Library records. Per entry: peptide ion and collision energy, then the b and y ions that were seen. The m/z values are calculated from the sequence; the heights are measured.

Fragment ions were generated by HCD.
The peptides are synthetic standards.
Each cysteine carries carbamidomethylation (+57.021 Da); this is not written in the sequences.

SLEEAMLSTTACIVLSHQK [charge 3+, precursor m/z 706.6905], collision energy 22
#1 959.47 ... 1.000 = y17(2+)
#2 894.95 ... 0.473 = y16(2+)
#3 830.43 ... 0.468 = y15(2+)
#4 729.39 ... 0.362 = y13(2+)
#5 672.85 ... 0.344 = y12(2+)
#6 794.91 ... 0.323 = y14(2+)
#7 201.12 ... 0.306 = b2
#8 330.17 ... 0.096 = b3
#9 459.21 ... 0.051 = b4
#10 530.25 ... 0.047 = b5
#11 629.33 ... 0.040 = y11(2+)
#12 147.11 ... 0.031 = y1

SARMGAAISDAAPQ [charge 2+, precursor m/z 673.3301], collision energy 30
#1 244.13 ... 1.000 = y2
#2 1102.53 ... 0.414 = b12
#3 147.08 ... 0.144 = y1
#4 960.46 ... 0.068 = b10
#5 1031.48 ... 0.054 = y11
#6 1031.49 ... 0.054 = b11
#7 315.17 ... 0.042 = y3
#8 480.73 ... 0.032 = b10(2+)
#9 758.40 ... 0.029 = b8
#10 645.31 ... 0.025 = b7
#11 379.70 ... 0.016 = b8(2+)
#12 516.25 ... 0.010 = b11(2+)
#13 845.43 ... 0.009 = b9
#14 574.28 ... 0.008 = b6
#15 600.30 ... 0.007 = b13(2+)
#16 423.22 ... 0.003 = b9(2+)

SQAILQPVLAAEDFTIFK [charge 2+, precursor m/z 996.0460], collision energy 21
#1 1350.73 ... 1.000 = y12
#2 641.36 ... 0.448 = b6
#3 400.22 ... 0.400 = b4
#4 513.30 ... 0.342 = b5
#5 1478.79 ... 0.202 = y13
#6 1591.87 ... 0.190 = y14
#7 287.14 ... 0.187 = b3
#8 970.49 ... 0.112 = y8
#9 888.50 ... 0.099 = y16(2+)
#10 1041.53 ... 0.078 = y9
#11 952.53 ... 0.076 = y17(2+)
#12 216.10 ... 0.075 = b2
#13 294.18 ... 0.074 = y2

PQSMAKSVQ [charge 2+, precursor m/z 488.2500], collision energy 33
#1 226.12 ... 1.000 = b2
#2 147.08 ... 0.990 = y1
#3 750.38 ... 0.360 = y7
#4 313.15 ... 0.305 = b3
#5 461.27 ... 0.248 = y4
#6 532.31 ... 0.204 = y5
#7 663.35 ... 0.181 = y6
#8 515.23 ... 0.160 = b5
#9 246.14 ... 0.140 = y2
#10 643.32 ... 0.128 = b6
#11 878.44 ... 0.086 = y8

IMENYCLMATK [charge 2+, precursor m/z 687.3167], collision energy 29
#1 1129.50 ... 1.000 = y9
#2 1000.46 ... 0.563 = y8
#3 245.13 ... 0.353 = b2
#4 723.35 ... 0.296 = y6
#5 886.42 ... 0.296 = y7
#6 450.24 ... 0.250 = y4
#7 1260.54 ... 0.224 = y10
#8 147.11 ... 0.195 = y1
#9 319.20 ... 0.183 = y3
#10 563.32 ... 0.168 = y5
#11 248.16 ... 0.110 = y2

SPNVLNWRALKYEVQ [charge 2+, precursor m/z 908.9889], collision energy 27
#1 835.95 ... 1.000 = b14(2+)
#2 786.42 ... 0.945 = b13(2+)
#3 1279.73 ... 0.413 = b11
#4 721.90 ... 0.397 = b12(2+)
#5 1151.63 ... 0.387 = b10
#6 398.20 ... 0.371 = b4
#7 1419.77 ... 0.289 = y11
#8 246.14 ... 0.250 = y2
#9 147.08 ... 0.248 = y1
#10 1306.69 ... 0.218 = y10
#11 666.35 ... 0.209 = y5
#12 538.25 ... 0.167 = y4
#13 299.14 ... 0.161 = b3
#14 511.29 ... 0.158 = b5
#15 816.95 ... 0.152 = y13(2+)
#16 865.47 ... 0.123 = y14(2+)
#17 1192.65 ... 0.116 = y9
#18 640.37 ... 0.114 = b11(2+)
#19 1442.79 ... 0.112 = b12
#20 1571.83 ... 0.109 = b13
#21 967.51 ... 0.095 = b8
#22 1006.57 ... 0.083 = y8
#23 185.09 ... 0.081 = b2
#24 1038.55 ... 0.074 = b9
#25 625.33 ... 0.068 = b6
#26 850.47 ... 0.055 = y7
#27 710.39 ... 0.050 = y11(2+)
#28 779.43 ... 0.046 = y6
#29 759.92 ... 0.045 = y12(2+)
#30 1518.84 ... 0.034 = y12
#31 375.19 ... 0.033 = y3
#32 576.32 ... 0.028 = b10(2+)

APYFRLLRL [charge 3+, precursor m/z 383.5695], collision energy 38
#1 490.81 ... 1.000 = y7(2+)
#2 409.27 ... 0.302 = y6(2+)
#3 401.29 ... 0.291 = y3
#4 514.37 ... 0.250 = y4
#5 539.33 ... 0.145 = y8(2+)
#6 288.20 ... 0.119 = y2
#7 169.10 ... 0.058 = b2
#8 335.74 ... 0.038 = y5(2+)
#9 132.10 ... 0.035 = y1

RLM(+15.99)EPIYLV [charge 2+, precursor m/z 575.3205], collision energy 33
#1 919.47 ... 1.000 = b7
#2 756.41 ... 0.959 = b6
#3 231.17 ... 0.234 = y2
#4 546.27 ... 0.203 = b4
#5 1032.55 ... 0.113 = b8
#6 643.32 ... 0.087 = b5
#7 118.09 ... 0.082 = y1
#8 322.17 ... 0.075 = b5(2+)
#9 460.24 ... 0.026 = b7(2+)
#10 273.64 ... 0.022 = b4(2+)
#11 394.23 ... 0.016 = y3
#12 417.23 ... 0.015 = b3

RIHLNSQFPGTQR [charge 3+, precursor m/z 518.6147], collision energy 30
#1 558.30 ... 1.000 = y5
#2 425.24 ... 0.311 = b7(2+)
#3 279.65 ... 0.305 = y5(2+)
#4 705.37 ... 0.223 = y6
#5 317.69 ... 0.190 = b5(2+)
#6 849.47 ... 0.186 = b7
#7 361.21 ... 0.144 = b6(2+)
#8 461.25 ... 0.129 = y4
#9 407.25 ... 0.126 = b3
#10 498.77 ... 0.079 = b8(2+)
#11 520.34 ... 0.076 = b4
#12 721.41 ... 0.073 = b6
#13 996.54 ... 0.072 = b8
#14 634.38 ... 0.064 = b5
#15 920.46 ... 0.051 = y8
#16 833.43 ... 0.045 = y7
#17 353.19 ... 0.038 = y6(2+)
#18 175.12 ... 0.038 = y1
#19 260.67 ... 0.026 = b4(2+)
#20 204.13 ... 0.020 = b3(2+)
#21 1034.50 ... 0.017 = y9
#22 404.23 ... 0.015 = y3
#23 270.19 ... 0.013 = b2

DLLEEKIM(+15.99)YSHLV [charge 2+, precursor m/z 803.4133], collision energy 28
#1 688.33 ... 1.000 = b11(2+)
#2 744.87 ... 0.667 = b12(2+)
#3 229.12 ... 0.561 = b2
#4 689.36 ... 0.356 = y11(2+)
#5 342.20 ... 0.326 = b3
#6 368.23 ... 0.254 = y3
#7 878.44 ... 0.211 = y7
#8 471.24 ... 0.207 = b4
#9 765.36 ... 0.205 = y6
#10 745.90 ... 0.193 = y12(2+)
#11 841.47 ... 0.156 = b7
#12 618.32 ... 0.155 = y5
#13 1006.54 ... 0.151 = y8
#14 632.82 ... 0.151 = y10(2+)
#15 1135.58 ... 0.150 = y9
#16 600.29 ... 0.137 = b5
#17 455.26 ... 0.125 = y4
#18 231.17 ... 0.110 = y2
#19 1264.62 ... 0.110 = y10
#20 988.50 ... 0.088 = b8
#21 1238.60 ... 0.086 = b10
#22 568.29 ... 0.084 = y9(2+)
#23 1151.57 ... 0.060 = b9
#24 728.38 ... 0.039 = b6
#25 1377.71 ... 0.025 = y11
#26 619.80 ... 0.020 = b10(2+)
#27 503.77 ... 0.018 = y8(2+)
#28 1375.66 ... 0.016 = b11
#29 494.75 ... 0.011 = b8(2+)

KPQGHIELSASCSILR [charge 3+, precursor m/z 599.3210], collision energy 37
#1 893.45 ... 1.000 = y8
#2 548.29 ... 0.904 = b5
#3 806.42 ... 0.694 = y7
#4 735.38 ... 0.639 = y6
#5 395.71 ... 0.569 = b7(2+)
#6 1006.53 ... 0.435 = y9
#7 175.12 ... 0.330 = y1
#8 1135.58 ... 0.284 = y10
#9 488.32 ... 0.262 = y4
#10 648.35 ... 0.258 = y5
#11 790.42 ... 0.244 = b7
#12 274.65 ... 0.207 = b5(2+)
#13 331.19 ... 0.150 = b6(2+)
#14 288.20 ... 0.120 = y2
#15 661.38 ... 0.110 = b6
#16 834.43 ... 0.096 = y15(2+)
#17 226.15 ... 0.092 = b2
#18 452.26 ... 0.082 = b8(2+)
#19 1248.66 ... 0.075 = y11
#20 411.24 ... 0.071 = b4
#21 495.77 ... 0.071 = b9(2+)

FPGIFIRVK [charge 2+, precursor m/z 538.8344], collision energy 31
#1 465.30 ... 1.000 = y8(2+)
#2 832.54 ... 0.494 = y7
#3 662.43 ... 0.408 = y5
#4 302.15 ... 0.102 = b3
#5 929.59 ... 0.095 = y8
#6 775.52 ... 0.090 = y6
#7 515.37 ... 0.090 = y4
#8 245.13 ... 0.089 = b2
#9 415.23 ... 0.065 = b4
#10 416.77 ... 0.055 = y7(2+)
#11 402.28 ... 0.036 = y3
#12 147.11 ... 0.026 = y1
#13 416.25 ... 0.019 = b7(2+)
#14 246.18 ... 0.015 = y2
#15 331.72 ... 0.014 = y5(2+)
#16 831.49 ... 0.011 = b7
#17 562.30 ... 0.005 = b5
#18 675.39 ... 0.004 = b6